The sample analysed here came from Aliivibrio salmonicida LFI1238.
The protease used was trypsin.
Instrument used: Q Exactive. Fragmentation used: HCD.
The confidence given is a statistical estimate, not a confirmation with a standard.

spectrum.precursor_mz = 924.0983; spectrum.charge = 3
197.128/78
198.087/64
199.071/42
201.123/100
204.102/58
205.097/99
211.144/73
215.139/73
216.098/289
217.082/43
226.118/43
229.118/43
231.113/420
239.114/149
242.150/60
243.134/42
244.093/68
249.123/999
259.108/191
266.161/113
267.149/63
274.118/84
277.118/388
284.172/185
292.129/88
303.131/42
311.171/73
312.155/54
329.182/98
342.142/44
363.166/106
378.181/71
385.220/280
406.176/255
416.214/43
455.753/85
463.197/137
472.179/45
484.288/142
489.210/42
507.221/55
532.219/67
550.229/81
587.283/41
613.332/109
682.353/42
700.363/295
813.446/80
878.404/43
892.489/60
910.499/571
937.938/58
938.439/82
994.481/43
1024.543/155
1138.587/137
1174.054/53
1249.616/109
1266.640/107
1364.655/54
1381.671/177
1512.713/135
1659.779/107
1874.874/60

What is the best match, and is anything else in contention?
EFFGSSQLSQFMDQNNPLSEVTHK
Confidence: very strong, 99%

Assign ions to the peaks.
* 198.09 = internal-SQ-H2O
* 199.07 = internal-SE-H2O
* 201.12 = internal-LS
* 205.10 = internal-FG
* 211.14 = internal-PL
* 216.10 = internal-SQ
* 217.08 = internal-SE
* 229.12 = internal-EV
* 239.11 = internal-TH
* 242.15 = internal-QL
* 244.09 = internal-DQ
* 249.12 = a2
* 259.11 = b2-H2O
* 266.16 = y2-H2O
* 274.12 = internal-FGS-H2O
* 277.12 = b2
* 284.17 = y2
* 292.13 = internal-FGS
* 303.13 = internal-SSQ
* 311.17 = internal-SQL-H2O
* 329.18 = internal-SQL
* 363.17 = internal-SQF
* 385.22 = y3
* 406.18 = b3-H2O
* 416.21 = internal-SSQL
* 455.75 = y8++
* 463.20 = b4-H2O
* 472.18 = internal-DQNN
* 484.29 = y4
* 550.23 = b5-H2O
* 613.33 = y5
* 682.35 = y6-H2O
* 700.36 = y6
* 813.45 = y7
* 878.40 = b8-H2O
* 892.49 = y8-H2O
* 910.50 = y8
* 937.94 = y16++
* 938.44 = y16++ M+1
* 994.48 = y17++
* 1024.54 = y9
* 1138.59 = y10
* 1174.05 = y21++
* 1249.62 = y11-NH3
* 1266.64 = y11
* 1364.66 = y12-NH3
* 1381.67 = y12
* 1512.71 = y13
* 1659.78 = y14
* 1874.87 = y16

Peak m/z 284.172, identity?
m/z 284.172: y2, the last 2 residues (HK), charge 1+.

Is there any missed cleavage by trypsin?
None present.

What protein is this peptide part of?
DNA-directed RNA polymerase subunit beta (rpoB, B6ENR3), residues 504 to 527.